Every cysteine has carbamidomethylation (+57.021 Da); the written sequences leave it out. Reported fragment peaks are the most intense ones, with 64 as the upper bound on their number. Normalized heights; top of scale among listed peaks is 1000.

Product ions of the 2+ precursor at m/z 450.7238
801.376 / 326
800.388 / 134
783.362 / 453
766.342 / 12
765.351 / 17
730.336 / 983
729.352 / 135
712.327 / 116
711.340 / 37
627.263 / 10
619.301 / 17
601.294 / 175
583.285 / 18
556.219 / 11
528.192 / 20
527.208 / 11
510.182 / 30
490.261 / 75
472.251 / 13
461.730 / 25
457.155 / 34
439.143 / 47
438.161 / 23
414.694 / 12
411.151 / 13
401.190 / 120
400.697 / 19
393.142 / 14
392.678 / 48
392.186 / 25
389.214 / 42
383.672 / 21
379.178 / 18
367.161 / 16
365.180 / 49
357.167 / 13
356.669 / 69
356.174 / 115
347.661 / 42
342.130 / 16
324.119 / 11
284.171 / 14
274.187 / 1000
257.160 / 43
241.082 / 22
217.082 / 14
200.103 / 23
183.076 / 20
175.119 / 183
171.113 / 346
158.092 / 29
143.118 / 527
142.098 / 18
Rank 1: VAQ[-17.0265]ETDVR
Posterior probability: 0.90
Formula: C37H61N11O15
Monoisotopic mass: 899.4349 Da
Precursor mass error: -2.0 ppm
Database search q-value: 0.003
Observed mass: 899.433 Da
Stretches of unproven order: none
Marked peaks:
- y1, 175.119
- y2, 274.187
- y3, 389.214
- y4, 490.261
- y5, 619.301
- y6, 730.336
- y7, 801.376
- y7^2, 401.190
- b2, 171.113
- b6, 627.263
- y1-NH3, 158.092
- y2-NH3, 257.160
- y4-H2O, 472.251
- y5-H2O, 601.294
- y6-H2O, 712.327
- y6-H2O^2, 356.669
- y7-H2O, 783.362
- y7-H2O^2, 392.186
- y7-NH3^2, 392.678
- a2, 143.118
- AQ[-17.0265] internal, 183.076
- TD internal, 217.082
- Q[-17.0265]E internal, 241.082
- Q[-17.0265]ET-H2O internal, 324.119
- Q[-17.0265]ET internal, 342.130
- Q[-17.0265]ETD internal, 457.155

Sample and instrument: This one is from Homo sapiens. Sample conditions: material: purified recombinant MRN complex with ATM and DNA; strain: Expi293F (expression host); treatment: BS3 crosslinking with 80 bp dsDNA, ATP and ATM; extract: in-gel trypsin digest. Cleaved with trypsin. Mass spectrometer: Orbitrap Exploris 480. Fragment m/z values are singly charged equivalents where a charge could be assigned, and as recorded otherwise.